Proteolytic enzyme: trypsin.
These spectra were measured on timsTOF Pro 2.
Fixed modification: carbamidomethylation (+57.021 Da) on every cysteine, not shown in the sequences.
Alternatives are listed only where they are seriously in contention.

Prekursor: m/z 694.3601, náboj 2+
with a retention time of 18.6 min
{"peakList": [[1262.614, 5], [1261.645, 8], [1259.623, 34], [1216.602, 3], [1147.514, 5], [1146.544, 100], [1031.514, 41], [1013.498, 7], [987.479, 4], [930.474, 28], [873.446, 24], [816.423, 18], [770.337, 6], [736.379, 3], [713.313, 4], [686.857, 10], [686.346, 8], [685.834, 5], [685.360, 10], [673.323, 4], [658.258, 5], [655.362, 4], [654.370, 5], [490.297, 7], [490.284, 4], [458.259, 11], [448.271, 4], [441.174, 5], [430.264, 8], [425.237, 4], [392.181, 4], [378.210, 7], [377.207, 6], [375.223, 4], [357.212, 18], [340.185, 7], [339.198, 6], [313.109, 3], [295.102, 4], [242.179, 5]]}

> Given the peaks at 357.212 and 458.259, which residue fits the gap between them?
That is a gap of 101.047, so it matches threonine (T) (residue mass 101.048).

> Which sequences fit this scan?
KLDTGGYYITTR - 0.99

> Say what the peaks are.
490.297: y(4); 816.423: y(6); 873.446: y(7); 930.474: y(8); 1031.514: y(9); 1146.544: y(10); 1259.623: y(11); 357.212: b(3); 458.259: b(4); 1013.498: y(9)-H2O; 339.198: b(3)-H2O; 340.185: b(3)-NH3; 430.264: a(4); 685.360: p-H2O++; 441.174: int(GGYY)

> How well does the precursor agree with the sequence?
Since the calculated m/z is 694.3644, the error works out to -6.3 ppm.

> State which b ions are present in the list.
b3 and b4.

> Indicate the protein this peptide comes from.
Tyrosine-protein kinase Fgr (Fgr, P14234), residues 190 to 201.

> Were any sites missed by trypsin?
No cut occurred after K1, so the count is 1.